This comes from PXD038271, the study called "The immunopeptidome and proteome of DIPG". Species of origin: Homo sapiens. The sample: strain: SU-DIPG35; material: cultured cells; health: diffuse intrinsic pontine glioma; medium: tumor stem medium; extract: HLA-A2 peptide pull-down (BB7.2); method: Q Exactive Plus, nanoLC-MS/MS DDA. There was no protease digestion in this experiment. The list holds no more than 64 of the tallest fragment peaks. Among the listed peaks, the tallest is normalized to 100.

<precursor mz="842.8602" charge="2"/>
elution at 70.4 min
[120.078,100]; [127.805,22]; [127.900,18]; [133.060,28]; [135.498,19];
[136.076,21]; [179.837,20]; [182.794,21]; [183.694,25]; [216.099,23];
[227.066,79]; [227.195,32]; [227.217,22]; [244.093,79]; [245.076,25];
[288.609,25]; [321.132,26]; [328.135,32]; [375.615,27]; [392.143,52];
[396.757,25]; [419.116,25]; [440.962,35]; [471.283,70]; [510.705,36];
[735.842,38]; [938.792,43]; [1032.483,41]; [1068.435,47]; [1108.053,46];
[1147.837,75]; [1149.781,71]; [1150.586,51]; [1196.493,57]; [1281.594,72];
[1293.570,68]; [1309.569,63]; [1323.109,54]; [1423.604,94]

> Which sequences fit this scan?
[+42.0106]-SDFDEFERQLNEN
Confidence: 99%

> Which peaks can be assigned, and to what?
120.078: F immonium, 1423.604: b11, 227.066: b2-H2O, 244.093: y2-H2O, 1293.570: y10, 1309.569: b10, 1196.493: b9, 392.143: b3, 1068.435: b8, 1032.483: y8-NH3, 133.060: y1, 245.076: b2

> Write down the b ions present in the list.
b2, b3, b8, b9, b10 and b11.

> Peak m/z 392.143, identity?
Identity of m/z 392.143: b3 - the first 3 residues (SDF), charge 1+.

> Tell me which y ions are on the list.
y1 and y10.

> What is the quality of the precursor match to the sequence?
The m/z calculates to 842.8579, so the error is +2.7 ppm.